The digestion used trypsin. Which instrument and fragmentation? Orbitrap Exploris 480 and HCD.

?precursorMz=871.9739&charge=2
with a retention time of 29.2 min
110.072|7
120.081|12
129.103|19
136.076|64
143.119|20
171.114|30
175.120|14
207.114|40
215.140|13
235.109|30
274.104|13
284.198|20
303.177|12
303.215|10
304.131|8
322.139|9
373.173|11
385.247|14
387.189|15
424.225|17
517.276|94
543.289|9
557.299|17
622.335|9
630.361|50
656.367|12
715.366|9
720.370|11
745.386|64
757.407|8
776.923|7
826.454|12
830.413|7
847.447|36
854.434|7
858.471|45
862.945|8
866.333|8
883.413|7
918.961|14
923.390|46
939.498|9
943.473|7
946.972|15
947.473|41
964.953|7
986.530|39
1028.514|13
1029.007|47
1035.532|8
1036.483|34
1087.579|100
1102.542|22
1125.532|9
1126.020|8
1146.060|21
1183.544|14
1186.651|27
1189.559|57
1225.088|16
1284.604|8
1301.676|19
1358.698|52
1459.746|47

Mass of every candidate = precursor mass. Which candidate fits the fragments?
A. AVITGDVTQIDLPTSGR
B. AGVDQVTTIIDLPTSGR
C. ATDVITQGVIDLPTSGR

Chosen: A (AVITGDVTQIDLPTSGR). The b and y ions that match come to 17 for A, 5 for B and 7 for C.

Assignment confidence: 0.99
Peak annotations: 1087.58 is y10, 517.28 is y5, 745.39 is y7, 1358.70 is y13, 630.36 is y6, 1459.75 is y14, 858.47 is y8, 986.53 is y9, 171.11 is b2, 1186.65 is y11, 143.12 is a2, 284.20 is b3, 1301.68 is y12, 557.30 is b6, 387.19 is int ITGD, 175.12 is y1, 385.25 is b4, 215.14 is int IT, 274.10 is int TGD, 656.37 is b7, 373.17 is int TGDV, 757.41 is b8
Probably mixed in: YASSFYGPFREAAESTPQFGDRK [z=3] - 235.11 is b2, 303.22 is y2, 322.14 is b3, 622.34 is y5, 847.45 is y7, 1035.53 is y9